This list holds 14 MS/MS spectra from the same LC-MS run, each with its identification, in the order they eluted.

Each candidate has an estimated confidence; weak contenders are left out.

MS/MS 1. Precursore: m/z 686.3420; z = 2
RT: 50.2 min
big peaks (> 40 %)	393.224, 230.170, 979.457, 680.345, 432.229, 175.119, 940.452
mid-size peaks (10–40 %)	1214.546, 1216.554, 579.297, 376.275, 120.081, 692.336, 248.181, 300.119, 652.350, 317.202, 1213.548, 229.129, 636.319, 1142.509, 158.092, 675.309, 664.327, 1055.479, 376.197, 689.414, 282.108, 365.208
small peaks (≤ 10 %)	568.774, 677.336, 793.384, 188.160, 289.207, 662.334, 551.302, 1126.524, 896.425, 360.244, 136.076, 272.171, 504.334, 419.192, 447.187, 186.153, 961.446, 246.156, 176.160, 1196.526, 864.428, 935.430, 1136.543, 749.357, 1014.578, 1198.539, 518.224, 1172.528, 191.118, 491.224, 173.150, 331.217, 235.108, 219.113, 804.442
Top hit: [+229.1629]-SDFTPSDFAR (very high)
Molecular formula: C58[13C]4H91N14[15N]O20; Measured neutral mass: 1370.669 Da; Residues whose order the peaks leave open: P5-S6
Fragment assignments: 175.119: y1, 246.156: y2, 393.224: y3, 692.336: y6, 793.384: y7, 940.452: y8, 1055.479: y9, 317.202: b1, 432.229: b2, 579.297: b3, 680.345: b4, 864.428: b6, 979.457: b7, 1126.524: b8, 158.092: y1-NH3, 229.129: y2-NH3, 376.197: y3-NH3, 491.224: y4-NH3, 675.309: y6-NH3, 662.334: b4-H2O, 961.446: b7-H2O, 289.207: a1, 551.302: a3, 652.350: a4, 677.336: prec-H2O++, 191.118: int(FA-CO), 219.113: int(FA), 282.108: int(PSD-H2O), 300.119: int(PSD), 447.187: int(PSDF), 518.224: int(PSDFA), 120.081: imm(F), 230.170: tag ion

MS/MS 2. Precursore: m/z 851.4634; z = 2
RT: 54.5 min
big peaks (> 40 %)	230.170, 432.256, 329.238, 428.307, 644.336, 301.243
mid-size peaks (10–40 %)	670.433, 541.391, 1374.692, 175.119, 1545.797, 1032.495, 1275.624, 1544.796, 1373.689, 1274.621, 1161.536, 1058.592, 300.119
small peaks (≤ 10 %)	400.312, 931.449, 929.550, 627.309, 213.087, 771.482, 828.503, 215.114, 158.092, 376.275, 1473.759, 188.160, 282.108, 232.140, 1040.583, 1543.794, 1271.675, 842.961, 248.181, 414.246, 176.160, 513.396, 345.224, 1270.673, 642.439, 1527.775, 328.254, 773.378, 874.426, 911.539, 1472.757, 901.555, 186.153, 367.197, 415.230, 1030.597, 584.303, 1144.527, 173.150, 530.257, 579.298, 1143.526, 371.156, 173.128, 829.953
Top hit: [+229.1629]-VVIETGTEPDSLGR (very high)
Molecular formula: C70[13C]4H125N18[15N]O26; Measured neutral mass: 1700.912 Da; Residues whose order the peaks leave open: P9-D10
Fragment assignments: 175.119: y1, 232.140: y2, 345.224: y3, 432.256: y4, 644.336: y6, 773.378: y7, 874.426: y8, 931.449: y9, 1032.495: y10, 1161.536: y11, 1274.621: y12, 1373.689: y13, 329.238: b1, 428.307: b2, 541.391: b3, 670.433: b4, 771.482: b5, 828.503: b6, 929.550: b7, 1058.592: b8, 1270.673: b10, 158.092: y1-NH3, 215.114: y2-NH3, 414.246: y4-H2O, 415.230: y4-NH3, 530.257: y5-NH3, 627.309: y6-NH3, 1143.526: y11-H2O, 911.539: b7-H2O, 1040.583: b8-H2O, 301.243: a1, 400.312: a2, 513.396: a3, 642.439: a4, 901.555: a7, 1030.597: a8, 213.087: int(PD), 282.108: int(PDS-H2O), 300.119: int(PDS), 230.170: tag ion, 1144.527: y11-H2O isotope, 1271.675: b10 isotope, 1275.624: y12 isotope, 1374.692: y13 isotope

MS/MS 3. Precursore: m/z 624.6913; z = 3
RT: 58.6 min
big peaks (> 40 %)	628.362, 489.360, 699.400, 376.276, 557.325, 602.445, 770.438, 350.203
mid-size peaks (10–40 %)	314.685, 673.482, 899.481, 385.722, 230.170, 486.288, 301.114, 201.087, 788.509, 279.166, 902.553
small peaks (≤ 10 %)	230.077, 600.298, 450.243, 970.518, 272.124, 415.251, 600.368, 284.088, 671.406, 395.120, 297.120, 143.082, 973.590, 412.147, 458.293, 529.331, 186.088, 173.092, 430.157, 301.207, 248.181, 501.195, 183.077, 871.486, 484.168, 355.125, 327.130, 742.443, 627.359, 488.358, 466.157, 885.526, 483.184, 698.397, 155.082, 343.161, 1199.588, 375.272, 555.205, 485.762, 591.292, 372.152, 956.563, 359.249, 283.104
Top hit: [+229.1629]-ANAAAAAEANDALLK[+229.1629] (very high)
Molecular formula: C75[13C]8H140N20[15N]2O26; Measured neutral mass: 1871.052 Da; Residues whose order the peaks leave open: none
Fragment assignments: 376.276: y1, 489.360: y2, 602.445: y3, 673.482: y4, 788.509: y5, 902.553: y6, 973.590: y7, 301.207: b1, 415.251: b2, 486.288: b3, 557.325: b4, 628.362: b5, 699.400: b6, 770.438: b7, 899.481: b8, 970.518: b9, 1199.588: b11, 359.249: y1-NH3, 885.526: y6-NH3, 956.563: y7-NH3, 458.293: a3, 529.331: a4, 600.368: a5, 671.406: a6, 742.443: a7, 871.486: a8, 143.082: int(AA), 173.092: int(AE-CO), 183.077: int(AE-H2O), 186.088: int(NA), 201.087: int(AE), 230.077: int(ND), 272.124: int(AAE), 301.114: int(AND), 343.161: int(AAAE), 372.152: int(ANDA), 430.157: int(EAND), 230.170: tag ion

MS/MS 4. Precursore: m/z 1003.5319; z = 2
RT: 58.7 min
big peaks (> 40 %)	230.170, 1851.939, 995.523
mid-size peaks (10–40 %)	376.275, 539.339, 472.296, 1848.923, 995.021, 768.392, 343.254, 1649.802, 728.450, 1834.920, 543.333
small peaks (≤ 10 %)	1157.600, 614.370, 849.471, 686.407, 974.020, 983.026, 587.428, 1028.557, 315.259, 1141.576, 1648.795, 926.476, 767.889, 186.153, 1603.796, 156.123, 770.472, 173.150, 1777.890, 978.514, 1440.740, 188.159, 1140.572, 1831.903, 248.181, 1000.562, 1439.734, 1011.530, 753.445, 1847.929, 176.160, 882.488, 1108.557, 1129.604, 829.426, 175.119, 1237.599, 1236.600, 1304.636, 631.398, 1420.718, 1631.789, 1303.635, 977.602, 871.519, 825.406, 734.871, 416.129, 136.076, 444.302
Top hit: [+229.1629]-LEAAREEEYFYK[+229.1629] (very high)
Molecular formula: C87[13C]8H142N18[15N]2O27; Measured neutral mass: 2005.049 Da; Residues whose order the peaks leave open: none
Fragment assignments: 376.275: y1, 539.339: y2, 686.407: y3, 849.471: y4, 978.514: y5, 1236.600: y7, 767.889: y10++, 343.254: b1, 472.296: b2, 543.333: b3, 614.370: b4, 770.472: b5, 1028.557: b7, 1157.600: b8, 753.445: b5-NH3, 882.488: b6-NH3, 1011.530: b7-NH3, 1140.572: b8-NH3, 1303.635: b9-NH3, 315.259: a1, 444.302: a2, 1000.562: a7, 1129.604: a8, 995.021: prec-NH3++, 136.076: imm(Y), 230.170: tag ion, 768.392: y10++ isotope, 1141.576: b8-NH3 isotope, 1237.599: y7 isotope, 1304.636: b9-NH3 isotope

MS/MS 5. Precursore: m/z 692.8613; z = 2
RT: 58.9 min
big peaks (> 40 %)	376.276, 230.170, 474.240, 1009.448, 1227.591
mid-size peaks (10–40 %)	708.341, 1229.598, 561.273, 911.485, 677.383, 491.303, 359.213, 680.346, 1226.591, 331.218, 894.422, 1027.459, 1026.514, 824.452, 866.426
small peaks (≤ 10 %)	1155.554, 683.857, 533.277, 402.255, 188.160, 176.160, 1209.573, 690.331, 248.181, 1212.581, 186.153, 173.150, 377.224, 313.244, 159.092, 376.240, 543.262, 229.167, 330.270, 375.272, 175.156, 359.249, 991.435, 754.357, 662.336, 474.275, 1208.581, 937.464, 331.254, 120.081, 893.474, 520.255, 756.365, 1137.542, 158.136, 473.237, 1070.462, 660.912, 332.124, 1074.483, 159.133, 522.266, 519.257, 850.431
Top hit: [+229.1629]-EDSFWDK[+229.1629] (very high)
Molecular formula: C58[13C]8H95N11[15N]2O19; Measured neutral mass: 1383.708 Da; Residues whose order the peaks leave open: none
Fragment assignments: 376.276: y1, 491.303: y2, 677.383: y3, 824.452: y4, 911.485: y5, 1026.514: y6, 359.213: b1, 474.240: b2, 561.273: b3, 708.341: b4, 894.422: b5, 1009.448: b6, 359.249: y1-NH3, 474.275: y2-NH3, 893.474: y5-H2O, 543.262: b3-H2O, 690.331: b4-H2O, 991.435: b6-H2O, 331.218: a1, 533.277: a3, 680.346: a4, 866.426: a5, 683.857: prec-H2O++, 120.081: imm(F), 159.092: imm(W), 230.170: tag ion

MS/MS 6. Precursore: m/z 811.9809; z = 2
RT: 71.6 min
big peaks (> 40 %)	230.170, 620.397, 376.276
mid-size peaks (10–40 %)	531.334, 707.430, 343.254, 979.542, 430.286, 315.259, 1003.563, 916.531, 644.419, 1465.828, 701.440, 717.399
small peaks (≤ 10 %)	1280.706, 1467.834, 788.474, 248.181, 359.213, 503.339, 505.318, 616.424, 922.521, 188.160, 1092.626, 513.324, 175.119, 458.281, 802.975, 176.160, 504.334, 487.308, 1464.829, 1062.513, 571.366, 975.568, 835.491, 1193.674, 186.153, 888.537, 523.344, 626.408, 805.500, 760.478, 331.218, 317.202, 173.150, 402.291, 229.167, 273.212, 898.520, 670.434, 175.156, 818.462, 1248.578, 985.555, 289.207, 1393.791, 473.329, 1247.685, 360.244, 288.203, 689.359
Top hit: [+229.1629]-LSTIGSQSPFK[+229.1629] (very high)
Molecular formula: C68[13C]8H125N15[15N]2O21; Measured neutral mass: 1621.947 Da; Residues whose order the peaks leave open: none
Fragment assignments: 376.276: y1, 523.344: y2, 620.397: y3, 707.430: y4, 835.491: y5, 922.521: y6, 979.542: y7, 1092.626: y8, 1193.674: y9, 1280.706: y10, 343.254: b1, 430.286: b2, 531.334: b3, 644.419: b4, 701.440: b5, 788.474: b6, 916.531: b7, 1003.563: b8, 1247.685: b10, 818.462: y5-NH3, 513.324: b3-H2O, 626.408: b4-H2O, 898.520: b7-H2O, 985.555: b8-H2O, 315.259: a1, 402.291: a2, 503.339: a3, 616.424: a4, 760.478: a6, 888.537: a7, 975.568: a8, 802.975: prec-H2O++, 230.170: tag ion

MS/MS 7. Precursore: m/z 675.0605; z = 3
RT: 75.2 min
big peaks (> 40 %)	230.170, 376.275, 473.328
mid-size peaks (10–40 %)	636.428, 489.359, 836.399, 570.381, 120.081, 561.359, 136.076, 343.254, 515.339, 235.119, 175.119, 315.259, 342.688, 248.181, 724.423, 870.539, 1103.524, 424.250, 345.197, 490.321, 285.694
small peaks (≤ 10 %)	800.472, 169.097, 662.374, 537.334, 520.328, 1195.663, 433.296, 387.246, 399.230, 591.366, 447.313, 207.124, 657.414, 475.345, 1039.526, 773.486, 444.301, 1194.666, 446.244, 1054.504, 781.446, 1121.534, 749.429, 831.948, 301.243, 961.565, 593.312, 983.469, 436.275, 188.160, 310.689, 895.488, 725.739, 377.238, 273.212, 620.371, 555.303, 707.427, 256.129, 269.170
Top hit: [+229.1629]-GHLM[+15.9949]LLDGAPHFLK[+229.1629] (very high)
Molecular formula: C88[13C]8H153N21[15N]2O22S; Measured neutral mass: 2022.160 Da; Residues whose order the peaks leave open: G1-H2, L6-A9
Fragment assignments: 376.275: y1, 489.359: y2, 636.428: y3, 773.486: y4, 387.246: y4++, 870.539: y5, 424.250: b2, 537.334: b3, 269.170: b3++, 342.688: b4++, 399.230: b5++, 620.371: b4-CH4SO, 961.565: b7-CH4SO, 120.081: imm(F), 230.170: tag ion

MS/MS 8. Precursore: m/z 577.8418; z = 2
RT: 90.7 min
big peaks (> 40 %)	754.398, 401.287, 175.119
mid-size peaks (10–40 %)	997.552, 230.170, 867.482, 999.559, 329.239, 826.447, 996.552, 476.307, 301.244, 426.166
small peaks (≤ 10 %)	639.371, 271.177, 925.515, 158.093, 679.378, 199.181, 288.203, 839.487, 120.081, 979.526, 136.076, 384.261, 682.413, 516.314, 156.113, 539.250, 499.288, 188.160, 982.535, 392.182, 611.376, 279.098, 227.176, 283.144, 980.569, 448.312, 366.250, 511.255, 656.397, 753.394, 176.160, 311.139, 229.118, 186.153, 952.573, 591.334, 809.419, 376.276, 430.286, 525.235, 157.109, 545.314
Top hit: [+229.1629]-VFYDLIR (very high)
Molecular formula: C53[13C]4H88N11[15N]O13; Measured neutral mass: 1153.669 Da; Residues whose order the peaks leave open: none
Fragment assignments: 175.119: y1, 288.203: y2, 401.287: y3, 516.314: y4, 679.378: y5, 826.447: y6, 329.239: b1, 476.307: b2, 639.371: b3, 754.398: b4, 867.482: b5, 980.569: b6, 157.109: y1-H2O, 158.093: y1-NH3, 271.177: y2-NH3, 384.261: y3-NH3, 499.288: y4-NH3, 809.419: y6-NH3, 301.244: a1, 448.312: a2, 611.376: a3, 839.487: a5, 952.573: a6, 199.181: int(LI-CO), 227.176: int(LI), 229.118: int(DL), 279.098: int(YD), 283.144: int(FY-CO), 311.139: int(FY), 392.182: int(YDL), 426.166: int(FYD), 539.250: int(FYDL), 120.081: imm(F), 136.076: imm(Y), 230.170: tag ion

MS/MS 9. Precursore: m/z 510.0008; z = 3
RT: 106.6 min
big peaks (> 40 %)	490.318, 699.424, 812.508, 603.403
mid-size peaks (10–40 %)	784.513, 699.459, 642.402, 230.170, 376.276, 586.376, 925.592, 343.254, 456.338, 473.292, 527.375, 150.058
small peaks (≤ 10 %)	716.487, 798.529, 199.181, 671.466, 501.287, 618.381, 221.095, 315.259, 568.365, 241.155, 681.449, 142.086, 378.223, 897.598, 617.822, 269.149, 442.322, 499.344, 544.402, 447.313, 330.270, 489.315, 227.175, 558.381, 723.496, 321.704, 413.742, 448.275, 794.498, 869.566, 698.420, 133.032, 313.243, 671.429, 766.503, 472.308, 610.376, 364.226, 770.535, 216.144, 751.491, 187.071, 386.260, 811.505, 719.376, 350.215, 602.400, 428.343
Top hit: [+229.1629]-ILADGLLINK[+229.1629] (very high)
Molecular formula: C65[13C]8H128N14[15N]2O18; Measured neutral mass: 1526.981 Da; Residues whose order the peaks leave open: none
Fragment assignments: 376.276: y1, 490.318: y2, 603.403: y3, 716.487: y4, 343.254: b1, 456.338: b2, 527.375: b3, 642.402: b4, 699.424: b5, 812.508: b6, 925.592: b7, 472.308: y2-H2O, 473.292: y2-NH3, 586.376: y3-NH3, 699.459: y4-NH3, 869.566: y6-NH3, 794.498: b6-H2O, 315.259: a1, 428.343: a2, 671.429: a5, 784.513: a6, 897.598: a7, 187.071: int(AD), 199.181: int(LL-CO), 227.175: int(LL), 230.170: tag ion

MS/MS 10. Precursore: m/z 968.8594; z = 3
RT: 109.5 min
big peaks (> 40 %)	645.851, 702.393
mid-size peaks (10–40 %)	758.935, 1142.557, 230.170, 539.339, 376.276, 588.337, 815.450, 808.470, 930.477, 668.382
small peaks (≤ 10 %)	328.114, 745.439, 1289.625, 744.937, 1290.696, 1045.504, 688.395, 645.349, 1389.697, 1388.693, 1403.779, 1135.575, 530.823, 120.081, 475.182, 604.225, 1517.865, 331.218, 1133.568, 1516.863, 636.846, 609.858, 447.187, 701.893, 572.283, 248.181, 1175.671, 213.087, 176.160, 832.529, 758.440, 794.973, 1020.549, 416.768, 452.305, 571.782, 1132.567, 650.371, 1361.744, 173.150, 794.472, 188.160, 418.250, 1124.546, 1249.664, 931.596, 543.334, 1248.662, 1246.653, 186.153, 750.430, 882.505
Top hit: [+229.1629]-TSGK[+229.1629]VEDDLIVFPDDFEYK[+229.1629] (very high)
Molecular formula: C125[13C]12H209N24[15N]3O41; Measured neutral mass: 2903.556 Da; Residues whose order the peaks leave open: G3-K4
Fragment assignments: 376.276: y1, 539.339: y2, 668.382: y3, 815.450: y4, 930.477: y5, 1045.504: y6, 1142.557: y7, 571.782: y7++, 1289.625: y8, 1388.693: y9, 331.218: b1, 418.250: b2, 832.529: b4, 416.768: b4++, 931.596: b5, 530.823: b6++, 1175.671: b7, 588.337: b7++, 1290.696: b8, 645.851: b8++, 1403.779: b9, 702.393: b9++, 1516.863: b10, 758.935: b10++, 808.470: b11++, 650.371: y3-H2O, 1124.546: y7-H2O, 636.846: b8-H2O++, 213.087: int(PD), 328.114: int(PDD), 475.182: int(FPDD), 604.225: int(PDDFE), 120.081: imm(F), 230.170: tag ion, 572.283: y7++ isotope, 1389.697: y9 isotope, 1517.865: b10 isotope

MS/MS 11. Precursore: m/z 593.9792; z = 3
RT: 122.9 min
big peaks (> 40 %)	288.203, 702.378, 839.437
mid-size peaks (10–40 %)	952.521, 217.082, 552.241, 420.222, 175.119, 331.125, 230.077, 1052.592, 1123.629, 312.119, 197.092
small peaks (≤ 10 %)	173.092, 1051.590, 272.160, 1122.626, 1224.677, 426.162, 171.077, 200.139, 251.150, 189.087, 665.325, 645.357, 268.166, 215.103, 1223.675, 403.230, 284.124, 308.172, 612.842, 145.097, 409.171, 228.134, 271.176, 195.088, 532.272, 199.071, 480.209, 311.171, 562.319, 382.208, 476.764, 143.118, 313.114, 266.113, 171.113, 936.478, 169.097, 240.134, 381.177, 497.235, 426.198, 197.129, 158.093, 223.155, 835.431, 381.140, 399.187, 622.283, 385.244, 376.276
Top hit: [+42.0106]-ATDNLTAVLHGIEDLR (very high)
Molecular formula: C76H126N22O27; Measured neutral mass: 1778.916 Da; Residues whose order the peaks leave open: A1-T2, D3-L5
Fragment assignments: 175.119: y1, 288.203: y2, 403.230: y3, 532.272: y4, 645.357: y5, 702.378: y6, 839.437: y7, 420.222: y7++, 952.521: y8, 476.764: y8++, 1051.590: y9, 1122.626: y10, 1223.675: y11, 215.103: b2, 158.093: y1-NH3, 271.176: y2-NH3, 197.092: b2-H2O, 312.119: b3-H2O, 426.162: b4-H2O, 143.118: int(AV-CO), 145.097: int(TA-CO), 171.113: int(AV), 173.092: int(TA), 189.087: int(TD-CO), 195.088: int(HG), 199.071: int(TD-H2O), 200.139: int(NL-CO), 217.082: int(TD), 223.155: int(LH-CO), 228.134: int(NL), 230.077: int(DN), 251.150: int(LH), 272.160: int(TAV), 308.172: int(LHG), 313.114: int(TDN-H2O), 331.125: int(TDN), 385.244: int(LTAV), 1052.592: y9 isotope, 1123.629: y10 isotope, 1224.677: y11 isotope

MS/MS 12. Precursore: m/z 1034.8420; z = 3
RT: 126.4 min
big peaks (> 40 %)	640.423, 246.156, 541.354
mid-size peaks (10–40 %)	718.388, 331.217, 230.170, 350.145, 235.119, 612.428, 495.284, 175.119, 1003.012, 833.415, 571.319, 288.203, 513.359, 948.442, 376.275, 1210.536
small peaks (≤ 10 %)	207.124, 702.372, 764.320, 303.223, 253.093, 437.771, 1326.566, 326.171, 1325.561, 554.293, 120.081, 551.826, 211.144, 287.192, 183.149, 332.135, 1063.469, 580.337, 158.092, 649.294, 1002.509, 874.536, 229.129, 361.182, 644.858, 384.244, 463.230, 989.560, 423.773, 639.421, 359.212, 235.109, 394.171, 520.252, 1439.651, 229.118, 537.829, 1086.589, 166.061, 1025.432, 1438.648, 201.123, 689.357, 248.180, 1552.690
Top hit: [+229.1629]-TPLVPHDLGEDFNLDFDDDFPIDAR (high)
Molecular formula: C137[13C]4H205N32[15N]O46; Measured neutral mass: 3101.504 Da; Residues whose order the peaks leave open: P2-L3, P5-H6, P21-I22
Fragment assignments: 175.119: y1, 246.156: y2, 361.182: y3, 571.319: y5, 718.388: y6, 833.415: y7, 948.442: y8, 1063.469: y9, 1210.536: y10, 1325.561: y11, 1438.648: y12, 1552.690: y13, 331.217: b1, 541.354: b3, 640.423: b4, 874.536: b6, 437.771: b6++, 989.560: b7, 495.284: b7++, 551.826: b8++, 580.337: b9++, 644.858: b10++, 702.372: b11++, 158.092: y1-NH3, 229.129: y2-NH3, 554.293: y5-NH3, 303.223: a1, 513.359: a3, 612.428: a4, 183.149: int(PL-CO), 201.123: int(DL-CO), 207.124: int(PH-CO), 211.144: int(PL), 229.118: int(DL), 235.119: int(PH), 253.093: int(HD), 326.171: int(PID), 350.145: int(PHD), 463.230: int(PHDL), 520.252: int(PHDLG), 649.294: int(PHDLGE), 120.081: imm(F), 230.170: tag ion, 1326.566: y11 isotope, 1439.651: y12 isotope

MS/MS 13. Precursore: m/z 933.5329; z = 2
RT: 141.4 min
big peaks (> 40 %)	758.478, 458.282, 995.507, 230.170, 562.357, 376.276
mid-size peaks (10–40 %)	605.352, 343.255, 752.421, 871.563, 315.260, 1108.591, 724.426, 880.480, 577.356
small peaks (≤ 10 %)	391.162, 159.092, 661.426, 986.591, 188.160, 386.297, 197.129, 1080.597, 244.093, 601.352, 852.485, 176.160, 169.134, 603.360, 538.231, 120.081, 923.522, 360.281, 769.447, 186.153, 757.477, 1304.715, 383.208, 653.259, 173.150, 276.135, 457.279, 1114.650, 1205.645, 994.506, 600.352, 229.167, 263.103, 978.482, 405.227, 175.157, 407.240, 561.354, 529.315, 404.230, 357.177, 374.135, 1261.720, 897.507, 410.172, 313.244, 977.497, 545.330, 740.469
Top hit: [+229.1629]-LDFFQDIPVWK[+229.1629] (very high)
Molecular formula: C86[13C]8H138N16[15N]2O21; Measured neutral mass: 1865.051 Da; Residues whose order the peaks leave open: none
Fragment assignments: 376.276: y1, 562.357: y2, 661.426: y3, 758.478: y4, 871.563: y5, 986.591: y6, 1114.650: y7, 1261.720: y8, 343.255: b1, 458.282: b2, 605.352: b3, 752.421: b4, 880.480: b5, 995.507: b6, 1108.591: b7, 1205.645: b8, 1304.715: b9, 545.330: y2-NH3, 740.469: y4-H2O, 977.497: b6-H2O, 978.482: b6-NH3, 315.260: a1, 577.356: a3, 724.426: a4, 852.485: a5, 1080.597: a7, 169.134: int(PV-CO), 197.129: int(PV), 244.093: int(QD), 263.103: int(DF), 276.135: int(FQ), 357.177: int(QDI), 383.208: int(PVW), 391.162: int(FQD), 410.172: int(DFF), 538.231: int(DFFQ), 120.081: imm(F), 159.092: imm(W), 230.170: tag ion

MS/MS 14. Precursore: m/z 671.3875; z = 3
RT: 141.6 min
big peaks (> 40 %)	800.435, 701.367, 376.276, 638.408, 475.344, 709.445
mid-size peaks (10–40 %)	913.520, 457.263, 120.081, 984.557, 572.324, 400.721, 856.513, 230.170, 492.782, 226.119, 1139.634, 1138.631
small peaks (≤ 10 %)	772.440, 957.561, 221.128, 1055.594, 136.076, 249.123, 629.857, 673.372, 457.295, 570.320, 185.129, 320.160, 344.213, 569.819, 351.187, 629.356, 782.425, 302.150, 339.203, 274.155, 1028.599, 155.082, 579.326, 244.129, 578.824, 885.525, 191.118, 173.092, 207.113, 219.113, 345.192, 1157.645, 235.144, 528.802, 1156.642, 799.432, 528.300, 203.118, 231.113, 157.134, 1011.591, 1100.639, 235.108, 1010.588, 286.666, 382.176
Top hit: [+229.1629]-NLDEVLAATFAYVK[+229.1629] (very high)
Molecular formula: C88[13C]8H152N18[15N]2O26; Measured neutral mass: 2011.141 Da; Residues whose order the peaks leave open: none
Fragment assignments: 376.276: y1, 475.344: y2, 638.408: y3, 709.445: y4, 856.513: y5, 957.561: y6, 1028.599: y7, 344.213: b1, 457.295: b2, 572.324: b3, 701.367: b4, 800.435: b5, 913.520: b6, 984.557: b7, 1055.594: b8, 1156.642: b9, 1010.588: y7-H2O, 782.425: b5-H2O, 1138.631: b9-H2O, 673.372: a4, 772.440: a5, 885.525: a6, 155.082: int(AT-H2O), 157.134: int(LA-CO), 173.092: int(AT), 185.129: int(LA), 191.118: int(FA-CO), 207.113: int(AY-CO), 219.113: int(FA), 221.128: int(TF-CO), 226.119: int(AAT-H2O), 231.113: int(TF-H2O), 235.108: int(AY), 244.129: int(AAT), 249.123: int(TF), 302.150: int(ATF-H2O), 320.160: int(ATF), 382.176: int(FAY), 120.081: imm(F), 136.076: imm(Y), 230.170: tag ion, 1011.591: y7-H2O isotope, 1139.634: b9-H2O isotope, 1157.645: b9 isotope

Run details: The sample was taken from Drosophila melanogaster. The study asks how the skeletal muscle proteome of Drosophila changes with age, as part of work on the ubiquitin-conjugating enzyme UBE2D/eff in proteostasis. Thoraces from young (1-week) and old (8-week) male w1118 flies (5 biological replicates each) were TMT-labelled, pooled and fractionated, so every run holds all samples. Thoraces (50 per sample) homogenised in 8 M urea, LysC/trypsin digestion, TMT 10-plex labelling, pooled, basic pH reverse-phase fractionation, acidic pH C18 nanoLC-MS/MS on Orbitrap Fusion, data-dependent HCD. The sample: run type: fraction series; strain: w1118; material: thorax (skeletal muscle), male; mixed conditions: age 1 week and 8 weeks; fraction: 11. Enzyme: trypsin. Note that the data were acquired on Orbitrap Fusion with HCD fragmentation.